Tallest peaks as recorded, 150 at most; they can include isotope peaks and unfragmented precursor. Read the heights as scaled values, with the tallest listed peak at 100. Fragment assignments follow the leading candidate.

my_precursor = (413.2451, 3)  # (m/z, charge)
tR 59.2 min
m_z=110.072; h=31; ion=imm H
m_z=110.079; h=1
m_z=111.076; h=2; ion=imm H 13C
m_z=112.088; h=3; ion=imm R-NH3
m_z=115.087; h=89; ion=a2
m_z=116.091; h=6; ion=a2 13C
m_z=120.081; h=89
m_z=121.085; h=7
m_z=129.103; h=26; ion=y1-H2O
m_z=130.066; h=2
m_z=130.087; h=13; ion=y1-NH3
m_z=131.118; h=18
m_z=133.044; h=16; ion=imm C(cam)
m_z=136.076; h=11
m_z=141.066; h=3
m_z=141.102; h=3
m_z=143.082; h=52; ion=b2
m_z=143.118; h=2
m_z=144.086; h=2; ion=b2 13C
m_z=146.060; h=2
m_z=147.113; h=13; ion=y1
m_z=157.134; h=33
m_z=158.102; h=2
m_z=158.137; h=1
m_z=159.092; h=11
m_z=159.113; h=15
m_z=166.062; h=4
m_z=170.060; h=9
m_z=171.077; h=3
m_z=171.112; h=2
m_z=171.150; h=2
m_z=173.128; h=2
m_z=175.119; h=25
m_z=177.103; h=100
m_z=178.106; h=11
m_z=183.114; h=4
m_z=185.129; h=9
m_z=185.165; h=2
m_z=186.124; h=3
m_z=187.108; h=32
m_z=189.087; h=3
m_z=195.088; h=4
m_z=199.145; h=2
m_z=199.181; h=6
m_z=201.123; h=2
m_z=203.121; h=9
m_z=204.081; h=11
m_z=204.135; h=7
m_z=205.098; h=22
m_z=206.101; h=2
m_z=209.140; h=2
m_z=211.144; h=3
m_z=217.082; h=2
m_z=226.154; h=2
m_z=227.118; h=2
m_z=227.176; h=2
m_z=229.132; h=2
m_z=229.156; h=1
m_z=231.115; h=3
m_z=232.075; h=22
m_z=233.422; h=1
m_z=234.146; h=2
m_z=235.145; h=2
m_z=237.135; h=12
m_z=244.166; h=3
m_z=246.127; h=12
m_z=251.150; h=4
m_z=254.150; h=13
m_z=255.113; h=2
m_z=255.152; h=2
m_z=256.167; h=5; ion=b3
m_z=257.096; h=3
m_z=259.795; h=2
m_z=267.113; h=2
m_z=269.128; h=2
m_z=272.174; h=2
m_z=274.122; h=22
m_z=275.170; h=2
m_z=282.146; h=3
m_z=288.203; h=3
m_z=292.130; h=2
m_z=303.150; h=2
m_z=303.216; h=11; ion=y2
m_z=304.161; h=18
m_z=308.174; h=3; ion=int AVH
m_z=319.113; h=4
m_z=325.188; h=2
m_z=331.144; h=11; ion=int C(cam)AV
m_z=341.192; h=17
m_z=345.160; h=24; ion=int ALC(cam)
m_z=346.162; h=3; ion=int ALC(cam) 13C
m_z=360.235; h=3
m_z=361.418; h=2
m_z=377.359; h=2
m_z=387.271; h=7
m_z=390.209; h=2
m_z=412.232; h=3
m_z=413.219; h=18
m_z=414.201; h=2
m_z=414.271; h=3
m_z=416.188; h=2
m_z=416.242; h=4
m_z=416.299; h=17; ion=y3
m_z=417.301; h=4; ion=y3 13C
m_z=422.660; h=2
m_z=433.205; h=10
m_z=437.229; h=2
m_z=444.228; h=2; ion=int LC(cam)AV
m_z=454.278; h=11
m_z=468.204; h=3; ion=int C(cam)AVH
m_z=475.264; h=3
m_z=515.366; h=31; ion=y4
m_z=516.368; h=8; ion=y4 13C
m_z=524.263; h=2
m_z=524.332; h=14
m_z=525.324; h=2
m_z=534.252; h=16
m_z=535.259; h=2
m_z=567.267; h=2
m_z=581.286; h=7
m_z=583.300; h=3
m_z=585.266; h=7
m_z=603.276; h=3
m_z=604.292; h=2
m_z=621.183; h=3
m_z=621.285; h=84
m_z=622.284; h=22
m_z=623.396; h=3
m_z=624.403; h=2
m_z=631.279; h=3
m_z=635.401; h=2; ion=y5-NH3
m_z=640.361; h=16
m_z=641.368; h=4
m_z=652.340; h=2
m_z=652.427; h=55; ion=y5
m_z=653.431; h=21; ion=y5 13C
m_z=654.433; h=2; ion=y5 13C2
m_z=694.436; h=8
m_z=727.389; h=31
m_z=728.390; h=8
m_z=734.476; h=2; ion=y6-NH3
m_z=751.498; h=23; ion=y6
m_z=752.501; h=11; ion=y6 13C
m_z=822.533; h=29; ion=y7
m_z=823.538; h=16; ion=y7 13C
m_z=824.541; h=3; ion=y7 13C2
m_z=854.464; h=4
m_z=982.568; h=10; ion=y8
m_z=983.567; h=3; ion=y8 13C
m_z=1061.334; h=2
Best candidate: AALC(cam)AVHVIRK 99%
Chemical formula: C54H96N18O13S | Mass error: +0.8 ppm | Matched intensity: 36% | Protein: AP-1 complex subunit gamma-1 (AP1G1, O43747) | Species: Homo sapiens | Residues the ladder does not order: none

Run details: Organism: Homo sapiens. The sample: strain: HEK293T; material: cells; method: Q Exactive, data-dependent MS/MS. Digestion was done with trypsin. Fragmentation used: HCD.